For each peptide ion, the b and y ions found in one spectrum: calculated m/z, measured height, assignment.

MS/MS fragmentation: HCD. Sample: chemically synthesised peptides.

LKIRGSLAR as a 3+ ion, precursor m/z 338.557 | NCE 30
- 175.119 [11] [y1]
- 246.156 [3] [y2]
- 330.201 [5] [y6++]
- 386.743 [78] [y7++]
- 450.791 [100] [y8++]
- 503.294 [8] [y5]

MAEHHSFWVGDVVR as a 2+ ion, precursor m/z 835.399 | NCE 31
- 175.119 [19] [y1]
- 203.085 [3] [b2]
- 274.187 [2] [y2]
- 373.256 [23] [y3]
- 469.186 [33] [b4]
- 545.304 [20] [y5]
- 563.250 [2] [b9++]
- 601.309 [32] [y10++]
- 606.245 [25] [b5]
- 644.373 [17] [y6]
- 649.275 [3] [b11++]
- 669.839 [50] [y11++]
- 693.277 [14] [b6]
- 698.809 [2] [b12++]
- 734.360 [11] [y12++]
- 769.879 [10] [y13++]
- 830.452 [25] [y7]
- 840.346 [8] [b7]
- 977.520 [32] [y8]
- 1026.425 [6] [b8]
- 1064.552 [100] [y9]
- 1125.493 [7] [b9]
- 1201.611 [74] [y10]
- 1297.542 [8] [b11]
- 1338.670 [3] [y11]
- 1495.679 [2] [b13]

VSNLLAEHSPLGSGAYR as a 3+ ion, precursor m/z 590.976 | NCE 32
- 175.119 [9] [y1]
- 187.108 [29] [b2]
- 301.151 [32] [b3]
- 338.182 [2] [y2]
- 409.219 [4] [y3]
- 410.719 [9] [y8++]
- 414.235 [11] [b4]
- 454.235 [3] [y9++]
- 466.241 [13] [y4]
- 476.248 [1] [b9++]
- 522.765 [31] [y10++]
- 527.319 [2] [b5]
- 553.273 [12] [y5]
- 587.286 [10] [y11++]
- 610.294 [55] [y6]
- 622.805 [39] [y12++]
- 679.347 [63] [y13++]
- 723.378 [13] [y7]
- 727.398 [4] [b7]
- 735.889 [20] [y14++]
- 792.910 [32] [y15++]
- 798.904 [1] [b16++]
- 820.431 [100] [y8]
- 836.426 [54] [y16++]
- 864.457 [1] [b8]
- 907.463 [54] [y9]
- 951.489 [3] [b9]
- 1044.522 [21] [y10]
- 1173.565 [11] [y11]
- 1244.602 [13] [y12]
- 1357.686 [3] [y13]

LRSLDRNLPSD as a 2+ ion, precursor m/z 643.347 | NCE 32
- 318.130 [100] [y3]
- 428.243 [25] [b7++]
- 484.785 [25] [b8++]
- 576.828 [25] [b10++]
- 585.336 [50] [b5]
- 701.358 [50] [y6]
- 1016.501 [25] [y9]

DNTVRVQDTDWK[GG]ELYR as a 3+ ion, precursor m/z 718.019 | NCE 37
- 175.119 [53] [y1]
- 230.077 [29] [b2]
- 331.125 [11] [b3]
- 338.182 [35] [y2]
- 451.266 [37] [y3]
- 580.309 [100] [y4]
- 586.294 [19] [b5]
- 685.363 [11] [b6]
- 813.421 [19] [b7]
- 822.447 [55] [y5]
- 911.466 [24] [y13++]
- 928.448 [38] [b8]
- 961.990 [25] [y14++]
- 1008.526 [40] [y6]
- 1029.496 [9] [b9]
- 1123.553 [18] [y7]
- 1144.523 [64] [b10]
- 1224.601 [8] [y8]

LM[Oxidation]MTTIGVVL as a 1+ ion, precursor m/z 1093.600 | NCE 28
- 261.127 [81] [b2]
- 392.167 [69] [b3]
- 493.215 [61] [b4]
- 594.263 [80] [b5]
- 707.347 [74] [b6]
- 764.368 [54] [b7]
- 863.437 [100] [b8]
- 962.505 [50] [b9]

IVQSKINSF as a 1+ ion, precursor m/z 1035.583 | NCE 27
- 213.160 [6] [b2]
- 341.218 [37] [b3]
- 428.250 [24] [b4]
- 556.345 [60] [b5]
- 608.340 [23] [y5]
- 669.429 [100] [b6]
- 695.372 [31] [y6]
- 783.472 [46] [b7]
- 823.431 [30] [y7]
- 870.504 [35] [b8]

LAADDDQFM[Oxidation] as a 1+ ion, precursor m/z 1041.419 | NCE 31
- 166.053 [52] [y1]
- 185.128 [33] [b2]
- 256.166 [14] [b3]
- 313.122 [100] [y2]
- 371.193 [16] [b4]
- 441.180 [13] [y3]
- 486.219 [23] [b5]
- 556.207 [8] [y4]
- 601.246 [33] [b6]
- 729.305 [18] [b7]
- 876.373 [6] [b8]

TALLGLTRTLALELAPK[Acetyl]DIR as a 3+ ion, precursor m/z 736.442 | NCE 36
- 173.092 [53] [b2]
- 175.119 [19] [y1]
- 286.176 [31] [b3]
- 287.171 [3] [y4++]
- 288.203 [100] [y2]
- 335.698 [28] [y5++]
- 371.216 [4] [y6++]
- 403.230 [5] [y3]
- 573.336 [5] [y4]
- 670.388 [86] [y5]
- 741.425 [42] [y6]
- 819.981 [5] [y14++]
- 826.515 [14] [b8]
- 854.509 [37] [y7]
- 876.523 [12] [y15++]
- 905.033 [71] [y16++]
- 927.562 [5] [b9]
- 961.575 [45] [y17++]
- 983.552 [21] [y8]
- 1018.117 [19] [y18++]
- 1040.646 [7] [b10]
- 1096.636 [5] [y9]
- 1111.683 [26] [b11]
- 1167.673 [12] [y10]
- 1224.767 [6] [b12]
- 1353.810 [17] [b13]

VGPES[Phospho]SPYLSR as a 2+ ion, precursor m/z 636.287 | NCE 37
- 157.097 [4] [b2]
- 175.119 [53] [y1]
- 262.151 [25] [y2]
- 375.235 [10] [y3]
- 538.298 [6] [y4]
- 635.351 [100] [y5]
- 722.383 [7] [y6]
- 889.382 [9] [y7]

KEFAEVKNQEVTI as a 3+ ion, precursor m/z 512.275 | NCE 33
- 132.102 [69] [y1]
- 233.150 [100] [y2]
- 258.145 [9] [b2]
- 405.213 [11] [b3]
- 473.753 [4] [b8++]
- 476.250 [12] [b4]
- 537.783 [11] [b9++]
- 602.304 [20] [b10++]
- 605.293 [22] [b5]
- 639.340 [2] [y11++]
- 651.838 [7] [b11++]
- 702.362 [2] [b12++]
- 703.362 [1] [y6]
- 704.361 [30] [b6]
- 832.456 [4] [b7]
- 1074.558 [1] [b9]
- 1203.600 [1] [b10]

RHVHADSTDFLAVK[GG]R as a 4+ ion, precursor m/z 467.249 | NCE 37
- 175.119 [21] [y1]
- 265.651 [12] [b4++]
- 294.167 [4] [b2]
- 301.169 [4] [b5++]
- 358.683 [31] [b6++]
- 393.236 [17] [b3]
- 402.199 [12] [b7++]
- 417.257 [20] [y2]
- 452.723 [3] [b8++]
- 510.236 [100] [b9++]
- 516.325 [33] [y3]
- 583.771 [6] [b10++]
- 587.362 [80] [y4]
- 601.332 [7] [b5]
- 640.313 [2] [b11++]
- 700.446 [10] [y5]
- 716.359 [8] [b6]
- 803.391 [2] [b7]
- 1019.465 [22] [b9]
- 1166.534 [3] [b10]

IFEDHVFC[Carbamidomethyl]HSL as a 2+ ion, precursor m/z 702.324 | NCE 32
- 110.071 [100] [immonium H]
- 132.102 [6] [y1]
- 219.134 [24] [y2]
- 261.160 [47] [b2]
- 356.193 [39] [y3]
- 390.202 [5] [b3]
- 450.213 [13] [y7++]
- 505.229 [6] [b4]
- 507.727 [11] [y8++]
- 516.224 [22] [y4]
- 524.732 [1] [b8++]
- 572.248 [15] [y9++]
- 593.261 [18] [b9++]
- 636.777 [46] [b10++]
- 642.288 [31] [b5]
- 645.782 [52] [y10++]
- 663.292 [35] [y5]
- 741.357 [25] [b6]
- 762.360 [18] [y6]
- 888.425 [13] [b7]
- 899.419 [15] [y7]
- 1014.446 [11] [y8]
- 1048.456 [25] [b8]
- 1143.489 [17] [y9]
- 1185.515 [2] [b9]
- 1272.547 [1] [b10]
- 1290.557 [6] [y10]

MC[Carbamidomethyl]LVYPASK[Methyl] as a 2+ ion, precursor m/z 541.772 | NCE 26
- 248.160 [2] [y2]
- 292.078 [68] [b2]
- 405.162 [35] [b3]
- 416.250 [28] [y4]
- 476.252 [29] [y8++]
- 504.231 [11] [b4]
- 579.314 [56] [y5]
- 667.294 [2] [b5]
- 678.382 [64] [y6]
- 791.466 [100] [y7]
- 951.497 [19] [y8]